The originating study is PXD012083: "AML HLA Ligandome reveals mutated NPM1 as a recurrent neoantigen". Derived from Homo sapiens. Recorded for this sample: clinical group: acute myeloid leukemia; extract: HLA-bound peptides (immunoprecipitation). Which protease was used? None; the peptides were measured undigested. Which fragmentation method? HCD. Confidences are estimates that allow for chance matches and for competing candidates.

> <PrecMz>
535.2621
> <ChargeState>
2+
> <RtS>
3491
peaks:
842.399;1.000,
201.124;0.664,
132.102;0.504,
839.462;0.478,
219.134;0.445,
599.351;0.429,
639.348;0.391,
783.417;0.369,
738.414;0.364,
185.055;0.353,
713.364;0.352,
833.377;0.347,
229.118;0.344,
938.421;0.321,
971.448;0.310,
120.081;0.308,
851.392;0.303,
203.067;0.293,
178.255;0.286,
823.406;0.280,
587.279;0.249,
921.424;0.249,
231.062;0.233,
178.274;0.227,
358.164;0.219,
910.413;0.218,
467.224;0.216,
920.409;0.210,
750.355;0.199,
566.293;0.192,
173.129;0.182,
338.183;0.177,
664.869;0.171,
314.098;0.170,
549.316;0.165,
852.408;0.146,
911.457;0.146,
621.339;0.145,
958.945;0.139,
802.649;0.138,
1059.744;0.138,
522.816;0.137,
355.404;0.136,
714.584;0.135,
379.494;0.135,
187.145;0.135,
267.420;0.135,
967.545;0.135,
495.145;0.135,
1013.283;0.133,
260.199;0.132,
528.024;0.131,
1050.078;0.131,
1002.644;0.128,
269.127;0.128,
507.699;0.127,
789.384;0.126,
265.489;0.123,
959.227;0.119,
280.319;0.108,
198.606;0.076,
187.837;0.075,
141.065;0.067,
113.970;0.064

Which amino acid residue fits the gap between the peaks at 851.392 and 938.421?
Difference 87.029, in line with serine (S) (residue mass 87.032).

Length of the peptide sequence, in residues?
Residue count: 9.

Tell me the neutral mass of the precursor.
The value is 1068.510 Da, the product of (m/z − 1.00728) and 2.

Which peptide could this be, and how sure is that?
DDTVRYTSL (very high, 99%)

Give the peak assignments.
132.102 y1+ +L; 219.134 y2+ +S; 639.348 y5+ +RYT; 738.414 y6+ +V; 839.462 y7+ +T; 231.062 b2+ +DD; 587.279 b5+ +TVR; 851.392 b7+ +YT; 938.421 b8+ +S; 201.124 y2-H2O+; 621.339 y5-H2O+; 314.098 b3-H2O+; 833.377 b7-H2O+; 920.409 b8-H2O+; 203.067 a2+

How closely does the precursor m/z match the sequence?
That is an error of +0.8 ppm, since the calculated m/z is 535.2617.

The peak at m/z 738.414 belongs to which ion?
m/z 738.414 corresponds to y6+, i.e. the last 6 residues (VRYTSL), charge 1+.

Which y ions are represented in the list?
y1, y2, y5, y6 and y7.

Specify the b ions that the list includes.
b2, b5, b7 and b8.